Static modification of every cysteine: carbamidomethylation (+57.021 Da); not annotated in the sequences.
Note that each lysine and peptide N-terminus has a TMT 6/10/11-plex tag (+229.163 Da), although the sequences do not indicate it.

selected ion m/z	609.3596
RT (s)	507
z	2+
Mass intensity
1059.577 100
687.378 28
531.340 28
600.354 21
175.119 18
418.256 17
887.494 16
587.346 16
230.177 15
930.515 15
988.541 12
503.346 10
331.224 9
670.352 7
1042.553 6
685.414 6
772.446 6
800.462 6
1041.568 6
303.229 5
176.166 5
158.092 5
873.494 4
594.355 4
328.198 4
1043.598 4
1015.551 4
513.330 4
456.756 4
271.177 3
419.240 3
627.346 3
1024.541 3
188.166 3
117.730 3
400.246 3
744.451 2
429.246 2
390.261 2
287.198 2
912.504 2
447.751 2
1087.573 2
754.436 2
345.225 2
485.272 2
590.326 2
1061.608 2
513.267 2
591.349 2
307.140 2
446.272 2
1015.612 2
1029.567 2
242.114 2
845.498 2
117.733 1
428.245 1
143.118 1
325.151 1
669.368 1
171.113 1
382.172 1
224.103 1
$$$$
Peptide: TSLPGSTGLR (99%)
PTMs: only the fixed ones; Matched intensity: 53%; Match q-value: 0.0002; Protein match: Aerobic glycerol-3-phosphate dehydrogenase (glpD, P13035); Residues: 115-124; Species: Escherichia coli; Measured neutral mass: 1216.705 Da; Residues the ladder does not order: none
Matched peaks:
y1	175.119
y3	345.225
y4	446.272
y6	590.326
y7	687.378
y8	800.462
y9	887.494
b1	331.224
b2	418.256
b3	531.340
b5	685.414
b6	772.446
b7	873.494
b8	930.515
b9	1043.598
y1-NH3	158.092
y2-NH3	271.177
y3-NH3	328.198
y4-NH3	429.246
y7-H2O	669.368
y7-NH3	670.352
b2-H2O	400.246
b3-H2O	513.330
b6-H2O	754.436
b8-H2O	912.504
a2	390.261
a3	503.346
a6	744.451
a7	845.498
p-H2O++	600.354
int GL-CO	143.118
int GL	171.113
int PGS-H2O	224.103
int PGS	242.114
int PGSTGL	513.267

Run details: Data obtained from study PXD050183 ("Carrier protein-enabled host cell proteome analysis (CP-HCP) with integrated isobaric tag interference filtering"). The sample is from Escherichia coli. Conditions of this sample: strain: DH5-alpha; material: cell lysate digest; medium: LB broth. Digestion was done with trypsin. The mass spectrometer used was Orbitrap Fusion, with HCD as the fragmentation method.